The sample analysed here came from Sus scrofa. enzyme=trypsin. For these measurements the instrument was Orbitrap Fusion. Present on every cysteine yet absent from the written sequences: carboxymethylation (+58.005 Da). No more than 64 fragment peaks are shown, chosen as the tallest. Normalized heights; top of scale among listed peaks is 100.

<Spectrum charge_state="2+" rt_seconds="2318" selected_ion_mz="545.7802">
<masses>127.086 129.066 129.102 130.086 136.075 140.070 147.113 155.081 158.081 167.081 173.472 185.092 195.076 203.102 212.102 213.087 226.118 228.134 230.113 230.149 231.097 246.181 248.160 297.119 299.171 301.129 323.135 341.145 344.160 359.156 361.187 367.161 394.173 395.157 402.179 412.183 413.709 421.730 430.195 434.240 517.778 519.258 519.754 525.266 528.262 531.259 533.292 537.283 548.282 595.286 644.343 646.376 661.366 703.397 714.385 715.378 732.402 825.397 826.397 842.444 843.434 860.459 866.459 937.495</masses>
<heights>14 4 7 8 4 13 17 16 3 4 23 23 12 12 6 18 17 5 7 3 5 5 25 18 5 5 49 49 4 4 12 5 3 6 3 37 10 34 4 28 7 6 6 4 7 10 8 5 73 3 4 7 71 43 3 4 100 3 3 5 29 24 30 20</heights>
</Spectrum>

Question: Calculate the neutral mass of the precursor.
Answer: 1089.546 Da, calculated as (m/z − 1.00728) × 2.

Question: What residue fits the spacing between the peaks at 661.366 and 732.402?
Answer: The gap is 71.036, which matches alanine (A), residue mass 71.037.

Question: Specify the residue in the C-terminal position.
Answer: That is lysine (K).

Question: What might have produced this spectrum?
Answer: ETQALNWTK (confidence 0.99)

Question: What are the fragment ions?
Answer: 129.102 y1-H2O; 130.086 y1-NH3; 147.113 y1; 203.102 a2; 212.102 internal-TQ-H2O; 213.087 b2-H2O; 228.134 internal-LN; 230.113 internal-TQ; 230.149 y2-H2O; 231.097 b2; 248.160 y2; 299.171 internal-ALN; 301.129 internal-NW; 341.145 b3-H2O; 359.156 b3; 402.179 internal-NWT; 412.183 b4-H2O; 421.730 y7-H2O 2+; 430.195 b4; 434.240 y3; 525.266 b5-H2O; 531.259 y4-NH3; 548.282 y4; 644.343 y5-NH3; 661.366 y5; 715.378 y6-NH3; 732.402 y6; 842.444 y7-H2O; 843.434 y7-NH3; 860.459 y7
Probable second peptide in the scan: GPAYGLSAEVK (2+, m/z 546.29): 155.081 b2; 226.118 b3; 246.181 y2; 533.292 y5; 646.376 y6; 703.397 y7; 866.459 y8; 937.495 y9